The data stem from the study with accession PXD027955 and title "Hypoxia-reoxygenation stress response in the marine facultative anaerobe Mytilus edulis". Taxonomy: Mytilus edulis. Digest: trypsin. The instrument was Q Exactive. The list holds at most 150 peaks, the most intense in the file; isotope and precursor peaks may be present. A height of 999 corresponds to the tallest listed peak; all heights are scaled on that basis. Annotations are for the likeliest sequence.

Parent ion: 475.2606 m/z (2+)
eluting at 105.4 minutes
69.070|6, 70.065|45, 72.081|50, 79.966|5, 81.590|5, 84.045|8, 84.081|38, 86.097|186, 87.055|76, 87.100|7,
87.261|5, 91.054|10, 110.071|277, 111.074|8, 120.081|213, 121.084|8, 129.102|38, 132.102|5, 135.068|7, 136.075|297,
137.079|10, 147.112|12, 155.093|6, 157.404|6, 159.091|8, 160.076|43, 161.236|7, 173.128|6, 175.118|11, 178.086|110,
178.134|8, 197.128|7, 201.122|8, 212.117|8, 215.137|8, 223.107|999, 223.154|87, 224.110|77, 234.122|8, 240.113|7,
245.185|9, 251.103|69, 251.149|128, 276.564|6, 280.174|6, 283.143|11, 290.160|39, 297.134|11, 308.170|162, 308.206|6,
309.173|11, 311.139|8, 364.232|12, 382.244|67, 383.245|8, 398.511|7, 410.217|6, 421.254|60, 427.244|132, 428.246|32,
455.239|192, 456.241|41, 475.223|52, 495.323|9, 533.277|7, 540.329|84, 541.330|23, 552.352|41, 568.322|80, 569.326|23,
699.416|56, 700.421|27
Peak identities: imm L/I at 86.097, imm L/I iso1 at 87.100, imm H at 110.071, imm H iso1 at 111.074, imm F at 120.081, imm F iso1 at 121.084, y1 at 132.102, imm Y at 136.075, imm Y iso1 at 137.079, a2 at 223.107, internal-LH-CO at 223.154, a2 iso1 at 224.110, y2 at 245.185, b2 at 251.103, internal-LH at 251.149, internal-YF-CO at 283.143, internal-GLH at 308.170, internal-GLH iso1 at 309.173, internal-YF at 311.139, y3-H2O at 364.232, y3 at 382.244, y3 iso1 at 383.245, internal-GLHI at 421.254, internal-FGLH at 455.239, internal-FGLH iso1 at 456.241, y4 at 495.323, y5 at 552.352, y6 at 699.416, y6 iso1 at 700.421
Hits:
  SYFGLHII | probable
Monoisotopic mass: 948.5069 Da
Matched intensity: 74%
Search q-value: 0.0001
Taxon: Mytilus edulis
Measured neutral mass: 948.507 Da
Residues the ladder does not order: S1-Y2